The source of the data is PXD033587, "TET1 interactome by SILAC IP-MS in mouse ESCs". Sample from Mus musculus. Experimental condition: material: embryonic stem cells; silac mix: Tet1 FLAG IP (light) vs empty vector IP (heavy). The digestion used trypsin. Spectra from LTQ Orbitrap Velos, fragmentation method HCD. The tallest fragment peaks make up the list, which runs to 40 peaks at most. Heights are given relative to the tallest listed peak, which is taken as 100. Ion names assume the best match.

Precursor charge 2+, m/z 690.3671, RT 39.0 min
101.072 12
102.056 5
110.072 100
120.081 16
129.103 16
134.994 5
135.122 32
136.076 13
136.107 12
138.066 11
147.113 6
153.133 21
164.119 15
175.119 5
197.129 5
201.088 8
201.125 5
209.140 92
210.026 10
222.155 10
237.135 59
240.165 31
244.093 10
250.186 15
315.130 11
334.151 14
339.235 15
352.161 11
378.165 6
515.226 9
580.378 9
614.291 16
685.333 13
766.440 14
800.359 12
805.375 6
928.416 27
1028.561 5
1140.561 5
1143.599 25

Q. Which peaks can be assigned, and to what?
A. 153.133 y1 +K[+6.0201]; 240.165 y2 +S; 339.235 y3 +V; 580.378 y5 +QI; 766.440 y7 +AD; 1143.599 y10 +DYV; 237.135 b2 +HV; 352.161 b3 +D; 515.226 b4 +Y; 614.291 b5 +V; 685.333 b6 +A; 800.359 b7 +D; 928.416 b8 +Q; 1140.561 b10 +IV; 135.122 y1-H2O; 136.107 y1-NH3; 222.155 y2-H2O; 334.151 b3-H2O; 209.140 a2; 244.093 int(DQ); 315.130 int(ADQ); 378.165 int(VDY); 101.072 Q immonium; 110.072 H immonium; 136.076 Y immonium

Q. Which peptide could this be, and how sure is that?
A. HVDYVADQIVSK[+6.0201]
Match probability: 99%
Lower-ranked matches: none in contention

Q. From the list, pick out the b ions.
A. b2, b3, b4, b5, b6, b7, b8 and b10.

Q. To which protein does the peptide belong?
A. DNA topoisomerase 2-alpha (Top2a, Q01320), residues 324 to 335.

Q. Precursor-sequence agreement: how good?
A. The expected m/z is 690.3667, making the error +0.6 ppm.